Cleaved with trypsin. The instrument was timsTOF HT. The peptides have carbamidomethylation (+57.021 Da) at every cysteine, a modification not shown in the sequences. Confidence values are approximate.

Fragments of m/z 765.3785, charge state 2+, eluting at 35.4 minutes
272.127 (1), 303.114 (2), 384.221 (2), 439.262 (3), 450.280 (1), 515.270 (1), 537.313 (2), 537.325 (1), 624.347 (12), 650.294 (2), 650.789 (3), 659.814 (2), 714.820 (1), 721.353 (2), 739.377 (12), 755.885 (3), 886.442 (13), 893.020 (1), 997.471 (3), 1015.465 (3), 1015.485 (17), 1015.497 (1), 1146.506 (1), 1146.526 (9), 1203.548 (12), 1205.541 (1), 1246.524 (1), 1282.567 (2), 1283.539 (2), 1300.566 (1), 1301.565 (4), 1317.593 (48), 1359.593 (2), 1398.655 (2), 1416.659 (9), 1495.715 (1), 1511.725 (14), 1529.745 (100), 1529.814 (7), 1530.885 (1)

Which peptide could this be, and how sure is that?
LVNGMEFDSSFKR
Chance of being right: 99%
Lower-ranked matches: none

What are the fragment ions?
450.280: y3 | 537.313: y4 | 624.347: y5 | 739.377: y6 | 886.442: y7 | 1015.485: y8 | 1146.526: y9 | 1203.548: y10 | 1317.593: y11 | 1416.659: y12 | 384.221: b4 | 515.270: b5 | 997.471: y8-H2O | 1300.566: y11-NH3 | 650.294: y11-H2O(2+) | 650.789: y11-NH3(2+) | 1398.655: y12-H2O | 1529.745: parent | 303.114: internal-NGM

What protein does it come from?
peptidylprolyl isomerase (D1632_09790, A0A3M7LFE4), residues 266 to 278.

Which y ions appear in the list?
y3, y4, y5, y6, y7, y8, y9, y10, y11 and y12.